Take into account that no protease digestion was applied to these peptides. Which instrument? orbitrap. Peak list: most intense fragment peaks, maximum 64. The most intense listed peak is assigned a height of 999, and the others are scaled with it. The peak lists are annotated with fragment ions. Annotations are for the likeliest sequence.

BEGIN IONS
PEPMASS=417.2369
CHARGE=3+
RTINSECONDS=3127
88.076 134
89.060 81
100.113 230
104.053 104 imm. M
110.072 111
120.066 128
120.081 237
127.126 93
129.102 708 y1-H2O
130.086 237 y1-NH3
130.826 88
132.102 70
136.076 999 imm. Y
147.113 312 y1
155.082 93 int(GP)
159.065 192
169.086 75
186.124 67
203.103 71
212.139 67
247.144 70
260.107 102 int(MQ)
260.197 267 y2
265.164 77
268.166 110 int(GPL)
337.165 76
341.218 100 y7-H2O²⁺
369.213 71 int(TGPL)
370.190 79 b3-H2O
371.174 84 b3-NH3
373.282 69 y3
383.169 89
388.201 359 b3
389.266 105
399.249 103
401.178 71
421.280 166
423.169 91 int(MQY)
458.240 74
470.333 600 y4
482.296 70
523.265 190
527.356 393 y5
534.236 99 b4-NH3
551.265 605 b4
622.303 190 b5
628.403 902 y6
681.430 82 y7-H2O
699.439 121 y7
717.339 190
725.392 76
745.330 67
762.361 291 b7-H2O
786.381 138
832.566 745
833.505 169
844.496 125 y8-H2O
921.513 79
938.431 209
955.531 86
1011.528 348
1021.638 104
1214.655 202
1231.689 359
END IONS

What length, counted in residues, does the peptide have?
Residue count: 11.

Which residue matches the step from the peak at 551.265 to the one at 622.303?
gap=71.038; residue=alanine (A); residue mass=71.037

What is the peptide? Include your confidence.
* KMQYATGPLLK (confidence 0.99)

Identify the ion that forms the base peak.
m/z 136.076 corresponds to imm. Y, i.e. the immonium ion of tyrosine.

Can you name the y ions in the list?
y1, y2, y3, y4, y5, y6 and y7.

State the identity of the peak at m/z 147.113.
The signal at m/z 147.113 corresponds to y1, namely the last residue (K), charge 1+.

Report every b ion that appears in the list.
b3, b4 and b5.